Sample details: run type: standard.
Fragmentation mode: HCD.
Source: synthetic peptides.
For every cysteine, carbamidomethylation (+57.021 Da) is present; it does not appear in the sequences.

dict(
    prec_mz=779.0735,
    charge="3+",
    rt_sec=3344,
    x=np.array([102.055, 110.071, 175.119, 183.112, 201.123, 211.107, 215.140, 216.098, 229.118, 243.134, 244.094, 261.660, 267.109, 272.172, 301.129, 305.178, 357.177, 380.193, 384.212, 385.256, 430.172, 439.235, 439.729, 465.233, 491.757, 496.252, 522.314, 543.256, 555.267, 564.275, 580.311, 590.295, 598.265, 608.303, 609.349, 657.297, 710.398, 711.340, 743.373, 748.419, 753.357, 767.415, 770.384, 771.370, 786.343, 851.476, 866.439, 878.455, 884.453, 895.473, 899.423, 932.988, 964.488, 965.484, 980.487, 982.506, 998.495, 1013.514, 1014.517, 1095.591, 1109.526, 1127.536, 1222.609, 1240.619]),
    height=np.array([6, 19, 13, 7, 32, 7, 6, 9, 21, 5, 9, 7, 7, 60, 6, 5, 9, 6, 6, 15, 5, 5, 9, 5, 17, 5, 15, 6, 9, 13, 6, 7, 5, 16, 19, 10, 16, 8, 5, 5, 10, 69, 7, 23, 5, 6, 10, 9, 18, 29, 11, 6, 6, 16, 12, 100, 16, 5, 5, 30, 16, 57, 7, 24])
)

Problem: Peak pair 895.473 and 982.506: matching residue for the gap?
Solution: The peaks are 87.033 apart, matching serine (S) with residue mass 87.032.

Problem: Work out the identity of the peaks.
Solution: a1 = 102.06, imm(H) = 110.07, y1 = 175.12, a2 = 201.12, b2-H2O = 211.11, internal IE-CO = 215.14, internal SQ = 216.10, b2 = 229.12, internal IE = 243.13, internal NE = 244.09, y4 2+ = 261.66, internal EH = 267.11, y2 = 272.17, internal HY = 301.13, y5 2+ = 305.18, internal LNE = 357.18, internal IEH = 380.19, y7 2+ = 384.21, y3 = 385.26, internal EHY = 430.17, y8-H2O 2+ = 439.24, y8-NH3 2+ = 439.73, y9 2+ = 491.76, y4 = 522.31, internal IEHY = 543.26, b9-H2O 2+ = 555.27, b9 2+ = 564.28, a5 = 580.31, b5-H2O = 590.30, b5 = 608.30, y5 = 609.35, y6 = 710.40, a6 = 743.37, b6-H2O = 753.36, y7 = 767.42, b6 = 771.37, b7-H2O = 866.44, y8-NH3 = 878.46, b7 = 884.45, y8 = 895.47, y16 2+ = 932.99, y9-H2O = 964.49, y9-NH3 = 965.48, b8-H2O = 980.49, y9 = 982.51, b8 = 998.50, y10 = 1095.59, b9-H2O = 1109.53, b9 = 1127.54, b10-H2O = 1222.61, b10 = 1240.62

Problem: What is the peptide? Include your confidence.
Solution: {"EVIEHYLNELISQGTSHIPR": 0.99}

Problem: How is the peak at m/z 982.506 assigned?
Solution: The peak at m/z 982.506 is y9: the last 9 residues (SQGTSHIPR), charge 1+.

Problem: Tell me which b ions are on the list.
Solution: b2, b5, b6, b7, b8, b9 and b10.